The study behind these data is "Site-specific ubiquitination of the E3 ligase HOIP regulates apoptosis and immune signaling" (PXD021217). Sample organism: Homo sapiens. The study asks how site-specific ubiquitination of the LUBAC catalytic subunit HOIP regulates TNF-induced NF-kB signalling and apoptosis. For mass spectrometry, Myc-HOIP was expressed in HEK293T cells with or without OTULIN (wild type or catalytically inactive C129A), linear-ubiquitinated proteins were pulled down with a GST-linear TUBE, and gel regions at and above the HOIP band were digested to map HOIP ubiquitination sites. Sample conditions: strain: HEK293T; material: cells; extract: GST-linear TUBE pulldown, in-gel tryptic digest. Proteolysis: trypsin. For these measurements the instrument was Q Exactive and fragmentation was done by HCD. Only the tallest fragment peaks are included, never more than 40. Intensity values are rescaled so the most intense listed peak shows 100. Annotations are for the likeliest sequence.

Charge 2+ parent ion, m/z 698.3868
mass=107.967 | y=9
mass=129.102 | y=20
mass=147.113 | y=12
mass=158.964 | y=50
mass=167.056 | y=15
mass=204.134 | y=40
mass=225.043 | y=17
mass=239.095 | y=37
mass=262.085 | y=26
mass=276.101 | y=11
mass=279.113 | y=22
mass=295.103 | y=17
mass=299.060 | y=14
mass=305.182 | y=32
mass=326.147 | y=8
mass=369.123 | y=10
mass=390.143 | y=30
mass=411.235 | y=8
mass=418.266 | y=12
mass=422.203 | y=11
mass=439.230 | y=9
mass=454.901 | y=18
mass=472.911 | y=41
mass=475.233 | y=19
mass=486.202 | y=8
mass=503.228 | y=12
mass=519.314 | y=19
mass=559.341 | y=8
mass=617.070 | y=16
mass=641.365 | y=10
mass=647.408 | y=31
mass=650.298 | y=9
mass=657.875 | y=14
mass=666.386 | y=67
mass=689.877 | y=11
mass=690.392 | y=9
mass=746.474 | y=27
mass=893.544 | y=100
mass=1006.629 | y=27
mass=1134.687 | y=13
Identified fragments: y1-H2O at 129.102, y1 at 147.113, y2 at 204.134, b3 at 262.085, int. M[Oxidation]Q at 276.101, y3 at 305.182, b4-CH4SO at 326.147, b4 at 390.143, y4 at 418.266, b8(2+) at 439.230, a5 at 475.233, b5-NH3 at 486.202, b5 at 503.228, y5 at 519.314, y11(2+) at 641.365, y6 at 647.408, b6 at 650.298, precursor-CH4SO(2+) at 666.386, precursor-NH3(2+) at 689.877, y7 at 746.474, y8 at 893.544, y9 at 1006.629, y10 at 1134.687
Assignment: GGM[Oxidation]QIFVKTLTGK
Confidence: almost certain
Next best: n/a
Modified residues: oxidation on M3
Elemental formula: C62H106N16O18S
Theoretical neutral mass: 1394.7592 Da
Mass error: -0.1 ppm
Bond coverage: 11 of 12
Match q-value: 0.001
Order not shown by the fragments: none